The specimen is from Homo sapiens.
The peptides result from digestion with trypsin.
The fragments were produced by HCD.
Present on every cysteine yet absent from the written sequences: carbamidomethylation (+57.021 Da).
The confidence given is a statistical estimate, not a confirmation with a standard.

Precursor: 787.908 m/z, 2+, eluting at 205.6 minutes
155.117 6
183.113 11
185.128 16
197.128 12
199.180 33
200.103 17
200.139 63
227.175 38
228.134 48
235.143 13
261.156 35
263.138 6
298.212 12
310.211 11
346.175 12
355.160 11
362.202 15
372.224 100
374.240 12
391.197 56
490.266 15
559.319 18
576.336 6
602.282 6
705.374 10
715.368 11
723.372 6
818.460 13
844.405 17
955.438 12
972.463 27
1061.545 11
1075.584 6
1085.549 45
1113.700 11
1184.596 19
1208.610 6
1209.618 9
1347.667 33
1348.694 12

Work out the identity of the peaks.
y4 at 372.224, a2 at 200.139, b3 at 391.197, b2 at 228.134, y10 at 1085.549, y12 at 1347.667, y9 at 972.463, y8 at 844.405, b4 at 490.266, int(YV-CO) at 235.143, y9-NH3 at 955.438, y7 at 715.368, int(YV) at 263.138, y6 at 602.282

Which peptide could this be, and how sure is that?
NIYVLQELDN(+0.98)PGAK
Confidence: 99%

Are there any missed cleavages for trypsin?
None were missed.

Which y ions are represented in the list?
y4, y6, y7, y8, y9, y10 and y12.